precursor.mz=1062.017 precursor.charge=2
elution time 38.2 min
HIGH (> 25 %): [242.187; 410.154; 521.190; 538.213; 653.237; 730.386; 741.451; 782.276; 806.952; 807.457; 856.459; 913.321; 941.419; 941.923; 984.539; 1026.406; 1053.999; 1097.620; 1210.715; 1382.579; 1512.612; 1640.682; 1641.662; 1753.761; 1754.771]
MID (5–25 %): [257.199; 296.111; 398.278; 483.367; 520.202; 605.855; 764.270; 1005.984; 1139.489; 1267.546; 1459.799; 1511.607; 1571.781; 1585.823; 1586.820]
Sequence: LKKLEEDQIIMEDQNC[+45.9877]K (confident)
Modifications: methylthio (MMTS) blocking on C16
Elemental formula: C88H151N23O31S3
Calculated mass: 2122.0108 Da
Explained intensity: 73%
Cleavages seen: 14 of 16
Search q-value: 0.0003
Observed mass: 2122.019 Da
Assignments:
b2	242.187
int KK	257.199
y2	296.111
y3	410.154
b4	483.367
y4-H2O	520.202
y4-NH3	521.190
y4	538.213
b10(2+)	605.855
y5	653.237
b6	741.451
y6-H2O	764.270
y6	782.276
y7	913.321
y15(2+)	941.419
y15(2+) M+1	941.923
b8	984.539
y8	1026.406
b9	1097.620
y9	1139.489
b10	1210.715
y10	1267.546
y11	1382.579
y12	1511.607
y12 M+1	1512.612
b13	1585.823
b13 M+1	1586.820
y13	1640.682
y14	1753.761
y14 M+1	1754.771

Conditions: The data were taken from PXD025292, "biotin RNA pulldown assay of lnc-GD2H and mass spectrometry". The sample was prepared from Mus musculus. Biotinylated lnc-GD2H RNA pulldown from C2C12 protein extract with streptavidin magnetic beads; SDS-PAGE, Coomassie-stained differential band excised, in-gel digestion; LC-MS/MS on Q Exactive; UniProt search. The sample: strain: C2C12; material: myoblast cell protein extract; treatment: biotinylated lnc-GD2H RNA pulldown; extract: streptavidin RNA pulldown, excised gel band. Digestion of the proteins employed trypsin. The data come from Q Exactive.